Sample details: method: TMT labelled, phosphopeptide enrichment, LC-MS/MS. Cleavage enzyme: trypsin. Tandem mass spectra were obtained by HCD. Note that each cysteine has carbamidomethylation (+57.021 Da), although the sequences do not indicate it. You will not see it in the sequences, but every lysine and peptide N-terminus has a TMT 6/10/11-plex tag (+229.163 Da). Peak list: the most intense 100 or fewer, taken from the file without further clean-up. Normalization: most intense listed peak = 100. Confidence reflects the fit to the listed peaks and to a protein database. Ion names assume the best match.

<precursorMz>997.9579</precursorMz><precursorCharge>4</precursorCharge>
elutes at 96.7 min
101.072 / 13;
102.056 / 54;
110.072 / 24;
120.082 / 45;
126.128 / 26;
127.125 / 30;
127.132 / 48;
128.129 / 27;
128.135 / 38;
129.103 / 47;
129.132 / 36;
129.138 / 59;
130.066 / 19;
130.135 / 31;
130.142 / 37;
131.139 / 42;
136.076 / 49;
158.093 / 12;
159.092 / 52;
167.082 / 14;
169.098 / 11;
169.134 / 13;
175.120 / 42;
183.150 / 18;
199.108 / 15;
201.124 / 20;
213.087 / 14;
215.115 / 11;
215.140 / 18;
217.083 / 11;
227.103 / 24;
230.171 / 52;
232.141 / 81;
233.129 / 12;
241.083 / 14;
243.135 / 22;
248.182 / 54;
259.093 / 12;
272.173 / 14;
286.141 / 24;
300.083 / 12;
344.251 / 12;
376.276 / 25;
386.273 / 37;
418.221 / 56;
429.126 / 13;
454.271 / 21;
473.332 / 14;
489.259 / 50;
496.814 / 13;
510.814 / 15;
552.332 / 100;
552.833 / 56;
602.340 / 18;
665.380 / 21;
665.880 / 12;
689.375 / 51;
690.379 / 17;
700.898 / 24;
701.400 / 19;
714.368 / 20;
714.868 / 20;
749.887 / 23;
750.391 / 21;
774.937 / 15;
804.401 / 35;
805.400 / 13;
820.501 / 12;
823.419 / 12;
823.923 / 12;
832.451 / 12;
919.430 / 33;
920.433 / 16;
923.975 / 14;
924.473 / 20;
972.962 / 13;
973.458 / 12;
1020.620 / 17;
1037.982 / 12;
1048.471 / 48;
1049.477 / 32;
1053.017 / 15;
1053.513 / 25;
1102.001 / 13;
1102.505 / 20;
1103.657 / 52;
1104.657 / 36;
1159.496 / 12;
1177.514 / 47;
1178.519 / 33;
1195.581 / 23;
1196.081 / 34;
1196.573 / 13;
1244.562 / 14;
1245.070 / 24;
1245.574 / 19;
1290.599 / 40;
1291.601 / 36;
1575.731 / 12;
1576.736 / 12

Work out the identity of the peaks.
y1 +R	175.120
y2 +G	232.141
y3 +W	418.221
y4 +A	489.259
y5 +L	602.340
y6 +S	689.375
y7 +D	804.401
y8 +D	919.430
y9 +E	1048.471
y10 +E	1177.514
y11 +L	1290.599
y14 +GDI	1575.731
b1 +R	386.273
b5	820.501
b6^2+ +S	454.271
b7 +I	1020.620
b7^2+	510.814
b10^2+ +T[Phospho]PE	714.368
b11^2+ +A	749.887
b12^2+ +F	823.419
y1-NH3	158.093
y2-NH3	215.115
y10-H2O	1159.496
b8-H3PO4	1103.657
b8-H3PO4^2+	552.332
b10-H3PO4^2+	665.380
b11-H3PO4^2+	700.898
b15-H3PO4^2+	972.962
b17-H3PO4^2+	1102.001
b20-H3PO4^2+	1244.562
PE-CO internal	199.108
SL internal	201.124
EL-CO internal	215.140
PE internal	227.103
EE-H2O internal	241.083
EL internal	243.135
EE internal	259.093
LGD internal	286.141
Imm-E	102.056
Imm-H	110.072
Imm-F	120.082
Imm-W	159.092
cleaved tag	230.171
reporter	126.128
reporter	127.125
reporter	127.132
reporter	128.129
reporter	128.135
reporter	129.132
reporter	129.138
reporter	130.135
reporter	130.142
reporter	131.139
b8-H3PO4^2+ 13C	552.833
b10-H3PO4^2+ 13C	665.880
y6 13C	690.379
b11-H3PO4^2+ 13C	701.400
b10^2+ 13C	714.868
b11^2+ 13C	750.391
y7 13C	805.400
b12^2+ 13C	823.923
y8 13C	920.433
b15-H3PO4^2+ 13C	973.458
y9 13C	1049.477
b17-H3PO4^2+ 13C	1102.505
b8-H3PO4 13C	1104.657
y10 13C	1178.519
b20-H3PO4^2+ 13C	1245.070
b20-H3PO4^2+ 13C2	1245.574
y11 13C	1291.601
y14 13C	1576.736

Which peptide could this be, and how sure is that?
- RPHSLSIT[Phospho]PEAFDS[Phospho]DEELGDILEEDDSLAWGR (confidence 0.99)

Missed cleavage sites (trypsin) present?
There are none.

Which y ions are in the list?
y1, y2, y3, y4, y5, y6, y7, y8, y9, y10, y11 and y14.

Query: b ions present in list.
b1, b5, b6, b7, b10, b11 and b12.

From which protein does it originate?
Protein bassoon (Bsn, O88737), residues 776 to 807.